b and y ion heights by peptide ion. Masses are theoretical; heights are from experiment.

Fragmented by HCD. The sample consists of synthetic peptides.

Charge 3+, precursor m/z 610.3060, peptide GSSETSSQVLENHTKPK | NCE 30
145.061[169] = b2,
147.113[31] = y1,
232.093[14] = b3,
244.166[433] = y2,
305.687[10] = y5^2+,
361.135[43] = b4,
362.709[31] = y6^2+,
372.261[52] = y3,
427.230[34] = y7^2+,
462.183[30] = b5,
473.308[57] = y4,
483.772[57] = y8^2+,
533.306[73] = y9^2+,
549.215[16] = b6,
597.336[65] = y10^2+,
640.852[282] = y11^2+,
684.367[589] = y12^2+,
724.410[83] = y6,
734.891[999] = y13^2+,
799.413[292] = y14^2+,
842.929[345] = y15^2+,
853.453[101] = y7,
966.537[139] = y8,
1065.605[60] = y9,
1193.664[18] = y10,
1280.696[15] = y11

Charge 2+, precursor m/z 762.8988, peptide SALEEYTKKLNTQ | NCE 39
147.076[773] = y1,
159.076[999] = b2,
248.124[494] = y2,
272.160[713] = b3,
362.167[60] = y3,
401.203[238] = b4,
416.748[23] = y7^2+,
475.251[24] = y4,
498.280[36] = y8^2+,
530.246[81] = b5,
562.801[25] = y9^2+,
603.346[477] = y5,
627.322[27] = y10^2+,
683.864[24] = y11^2+,
693.309[22] = b6,
719.383[23] = y12^2+,
731.441[236] = y6,
794.357[20] = b7,
832.489[214] = y7,
995.552[121] = y8,
1050.547[50] = b9,
1124.595[74] = y9,
1163.631[24] = b10,
1253.637[44] = y10,
1277.674[21] = b11

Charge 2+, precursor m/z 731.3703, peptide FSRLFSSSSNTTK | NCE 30
147.113[855] = y1,
235.108[62] = b2,
248.160[999] = y2,
349.208[490] = y3,
391.209[208] = b3,
463.251[60] = y4,
504.293[83] = b4,
550.283[190] = y5,
557.270[76] = b10^2+,
607.794[294] = b11^2+,
614.320[78] = y11^2+,
637.315[185] = y6,
651.361[261] = b5,
657.836[183] = y12^2+,
724.347[110] = y7,
738.393[185] = b6,
811.379[233] = y8,
825.425[234] = b7,
912.457[267] = b8,
958.448[107] = y9,
999.489[430] = b9,
1071.532[241] = y10,
1113.532[777] = b10,
1214.580[635] = b11,
1315.628[548] = b12